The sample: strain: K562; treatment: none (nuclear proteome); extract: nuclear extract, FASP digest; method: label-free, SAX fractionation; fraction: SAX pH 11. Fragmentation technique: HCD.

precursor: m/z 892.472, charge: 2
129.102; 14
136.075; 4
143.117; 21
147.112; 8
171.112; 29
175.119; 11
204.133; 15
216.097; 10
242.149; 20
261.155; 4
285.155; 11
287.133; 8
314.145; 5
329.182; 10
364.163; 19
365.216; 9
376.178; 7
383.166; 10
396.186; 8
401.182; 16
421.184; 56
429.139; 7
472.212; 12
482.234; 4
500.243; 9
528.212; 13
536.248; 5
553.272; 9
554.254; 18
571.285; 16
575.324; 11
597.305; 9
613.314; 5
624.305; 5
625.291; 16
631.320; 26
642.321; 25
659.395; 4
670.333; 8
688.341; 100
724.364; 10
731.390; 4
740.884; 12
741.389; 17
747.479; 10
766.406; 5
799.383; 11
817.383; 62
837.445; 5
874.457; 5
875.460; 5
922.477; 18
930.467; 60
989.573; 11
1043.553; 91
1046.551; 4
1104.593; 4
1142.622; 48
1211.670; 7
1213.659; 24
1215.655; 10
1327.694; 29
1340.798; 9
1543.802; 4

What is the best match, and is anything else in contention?
1. AVASQNAVLLEGPIGC(cam)GK [99%]

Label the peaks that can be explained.
y1-18 at 129.102; a2 at 143.117; y1 at 147.112; b2 at 171.112; y2 at 204.133; SQ internal at 216.097; b3 at 242.149; NAV internal at 285.155; ASQ internal at 287.133; QNA internal at 314.145; b4 at 329.182; y3 at 364.163; y4 at 421.184; b6-18 at 553.272; b6-17 at 554.254; b6 at 571.285; b7-18 at 624.305; b7-17 at 625.291; y6 at 631.320; b7 at 642.321; y7 at 688.341; b8-17 at 724.364; b8 at 741.389; y8 at 817.383; b9-17 at 837.445; y9 at 930.467; y10 at 1043.553; y11 at 1142.622; y12 at 1213.659; y13 at 1327.694

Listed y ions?
y1, y2, y3, y4, y6, y7, y8, y9, y10, y11, y12 and y13.

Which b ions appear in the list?
b2, b3, b4, b6, b7 and b8.